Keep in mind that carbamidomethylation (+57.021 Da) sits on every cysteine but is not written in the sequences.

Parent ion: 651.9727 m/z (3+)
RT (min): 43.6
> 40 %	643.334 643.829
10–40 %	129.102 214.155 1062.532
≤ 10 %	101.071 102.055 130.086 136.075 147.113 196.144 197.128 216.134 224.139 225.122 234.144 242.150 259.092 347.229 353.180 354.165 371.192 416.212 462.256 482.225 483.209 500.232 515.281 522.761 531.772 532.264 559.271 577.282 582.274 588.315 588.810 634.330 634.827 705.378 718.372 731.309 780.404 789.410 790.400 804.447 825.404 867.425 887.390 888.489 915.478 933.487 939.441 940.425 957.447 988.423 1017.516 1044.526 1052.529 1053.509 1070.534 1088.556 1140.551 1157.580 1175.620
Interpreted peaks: 147.113 y1; 780.404 y7; 867.425 y8; 634.330 y12++; 129.102 y1-H2O; 130.086 y1-NH3; 705.378 y6-H2O; 940.425 y17-NH3++; 101.071 immonium Q; 102.055 immonium E; 136.075 immonium Y; 634.827 y12++ M+1
First choice: GNHQSYEASLSGGTDRFK (tentative)
Another precursor seems to contribute: QLEEVKDDLSK/2 at m/z 652.34, with 234.144 y2; 242.150 b2; 347.229 y3; 371.192 b3; 462.256 y4; 500.232 b4; 577.282 y5; 804.447 y7; 933.487 y8; 957.447 b8; 1062.532 y9; 1070.534 b9; 1175.620 y10

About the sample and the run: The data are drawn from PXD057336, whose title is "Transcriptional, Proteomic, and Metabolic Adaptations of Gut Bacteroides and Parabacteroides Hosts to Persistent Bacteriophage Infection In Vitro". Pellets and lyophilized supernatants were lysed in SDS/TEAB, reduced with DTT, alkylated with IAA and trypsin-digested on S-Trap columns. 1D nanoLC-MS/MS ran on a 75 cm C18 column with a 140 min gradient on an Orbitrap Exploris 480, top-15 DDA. Protease for the digest: trypsin. Mass spectrometer Orbitrap Exploris 480, fragmentation HCD.